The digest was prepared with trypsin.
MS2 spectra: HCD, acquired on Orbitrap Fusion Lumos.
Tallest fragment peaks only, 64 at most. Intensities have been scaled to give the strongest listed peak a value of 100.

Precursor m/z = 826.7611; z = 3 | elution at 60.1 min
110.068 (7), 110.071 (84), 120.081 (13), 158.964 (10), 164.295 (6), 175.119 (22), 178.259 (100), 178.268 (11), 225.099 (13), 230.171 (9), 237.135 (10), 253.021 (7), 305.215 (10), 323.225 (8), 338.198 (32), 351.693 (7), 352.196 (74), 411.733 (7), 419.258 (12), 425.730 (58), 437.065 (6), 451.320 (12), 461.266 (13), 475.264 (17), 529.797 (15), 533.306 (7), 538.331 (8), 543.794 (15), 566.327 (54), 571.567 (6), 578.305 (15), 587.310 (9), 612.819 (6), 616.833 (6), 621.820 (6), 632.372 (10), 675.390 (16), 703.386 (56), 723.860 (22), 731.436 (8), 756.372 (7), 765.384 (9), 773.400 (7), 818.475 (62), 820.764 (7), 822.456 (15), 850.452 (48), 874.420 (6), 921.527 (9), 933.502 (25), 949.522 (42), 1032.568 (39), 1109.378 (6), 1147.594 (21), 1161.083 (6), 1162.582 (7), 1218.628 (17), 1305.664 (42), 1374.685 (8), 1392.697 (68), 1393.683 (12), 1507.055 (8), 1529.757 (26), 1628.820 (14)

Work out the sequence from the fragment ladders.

Precursor at m/z 826.7611 and 3+, hence neutral mass 2477.261 Da.

y series read C-terminus first; origin at water plus a proton (19.018):
y1 175.119: +156.101 = R
y ion 533.306: +358.187 = residues not identified by this step
y ion 632.372: +99.066 = V
y ion 731.436: +99.064 = V
y ion 818.475: +87.039 = S
y ion 933.502: +115.027 = D
y ion 1032.568: +99.066 = V
y ion 1147.594: +115.026 = D
y ion 1218.628: +71.034 = A
y ion 1305.664: +87.036 = S
y ion 1392.697: +87.033 = S
y ion 1529.757: +137.060 = H
y ion 1628.820: +99.063 = V
From the last y ion up to MH+: 849.45 = residues not identified by this step

b ladder (N-terminus first), start = proton (1.007):
b1 419.258: +418.251 = N with the terminal +304.21
b2 566.327: +147.069 = F
b3 703.386: +137.059 = H
b4 850.452: +147.066 = F
b5 949.522: +99.070 = V

Result: (tmtpro)-NFHFVHSSADVDSVV<358.187>R, incomplete where a mass is shown.

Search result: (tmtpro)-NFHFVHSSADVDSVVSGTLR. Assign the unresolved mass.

358.187: SGTL, 358.185 by calculation
Peptide mass: 2477.262 Da (calculated).

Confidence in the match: almost certain, 99%
Ion assignments:
* 175.119 = y1
* 533.306 = y5
* 632.372 = y6
* 731.436 = y7
* 818.475 = y8
* 933.502 = y9
* 1032.568 = y10
* 1147.594 = y11
* 1218.628 = y12
* 1305.664 = y13
* 1392.697 = y14
* 1529.757 = y15
* 765.384 = y15²⁺
* 1628.820 = y16
* 419.258 = b1
* 566.327 = b2
* 703.386 = b3
* 352.196 = b3²⁺
* 850.452 = b4
* 425.730 = b4²⁺
* 949.522 = b5
* 475.264 = b5²⁺
* 543.794 = b6²⁺
* 587.310 = b7²⁺
* 723.860 = b10²⁺
* 773.400 = b11²⁺
* 874.420 = b13²⁺
* 1374.685 = y14-H2O
* 756.372 = y15-H2O²⁺
* 578.305 = b7-H2O²⁺
* 621.820 = b8-H2O²⁺
* 538.331 = a2
* 675.390 = a3
* 822.456 = a4
* 921.527 = a5
* 820.764 = p-H2O³⁺
* 225.099 = internal HS
* 237.135 = internal VH
* 110.071 = immonium H
* 120.081 = immonium F
* 305.215 = tag ion